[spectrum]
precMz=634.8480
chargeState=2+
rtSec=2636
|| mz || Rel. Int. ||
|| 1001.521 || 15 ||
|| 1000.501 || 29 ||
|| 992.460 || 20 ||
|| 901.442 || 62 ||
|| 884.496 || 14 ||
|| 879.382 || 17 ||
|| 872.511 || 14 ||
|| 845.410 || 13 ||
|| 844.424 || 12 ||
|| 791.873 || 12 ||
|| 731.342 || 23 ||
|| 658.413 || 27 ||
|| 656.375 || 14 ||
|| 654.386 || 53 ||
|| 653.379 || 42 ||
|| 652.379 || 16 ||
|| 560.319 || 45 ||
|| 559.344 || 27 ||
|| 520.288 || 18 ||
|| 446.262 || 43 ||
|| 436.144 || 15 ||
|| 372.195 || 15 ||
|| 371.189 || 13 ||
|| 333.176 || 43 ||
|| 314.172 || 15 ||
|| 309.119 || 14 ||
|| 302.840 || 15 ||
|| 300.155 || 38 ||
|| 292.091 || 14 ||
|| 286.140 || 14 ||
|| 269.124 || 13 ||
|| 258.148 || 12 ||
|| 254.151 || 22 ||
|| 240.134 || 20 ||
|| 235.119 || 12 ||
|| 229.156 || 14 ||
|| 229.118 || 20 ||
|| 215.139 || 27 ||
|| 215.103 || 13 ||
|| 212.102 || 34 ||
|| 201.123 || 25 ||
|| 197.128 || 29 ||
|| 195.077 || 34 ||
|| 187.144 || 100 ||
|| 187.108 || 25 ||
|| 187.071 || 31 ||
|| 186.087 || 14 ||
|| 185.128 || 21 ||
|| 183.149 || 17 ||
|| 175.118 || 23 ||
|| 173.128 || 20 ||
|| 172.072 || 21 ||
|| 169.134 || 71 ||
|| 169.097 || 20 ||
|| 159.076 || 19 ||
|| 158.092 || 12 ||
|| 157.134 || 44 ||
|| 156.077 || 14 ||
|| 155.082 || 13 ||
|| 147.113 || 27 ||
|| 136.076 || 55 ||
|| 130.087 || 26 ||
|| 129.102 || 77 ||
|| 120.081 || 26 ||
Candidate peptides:
  NPNADVVILGEK - almost certain, 99%
Molecular formula: C55H93N15O19 | Calculated mass: 1267.6772 Da | Precursor mass error: +3.3 ppm | Explained intensity: 24% | Order not fixed by the main ion series: N1-P2, N3-A4, D5-V6, G10-E11
Peak assignments:
| m/z | ion |
|---|---|
| 147.113 | y1+ |
| 333.176 | y3+ |
| 446.262 | y4+ |
| 559.344 | y5+ |
| 658.413 | y6+ |
| 872.511 | y8+ |
| 212.102 | b2+ |
| 129.102 | y1-H2O+ |
| 130.087 | y1-NH3+ |
| 258.148 | y2-H2O+ |
| 520.288 | y10-H2O++ |
| 195.077 | b2-NH3+ |
| 309.119 | b3-NH3+ |

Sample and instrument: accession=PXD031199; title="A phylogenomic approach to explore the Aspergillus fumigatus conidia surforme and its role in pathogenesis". Sample conditions: material: conidial surface peptides (trypsin shaving); medium: potato dextrose agar. Peptides were produced with trypsin as the protease. Analysis was carried out on Q Exactive HF.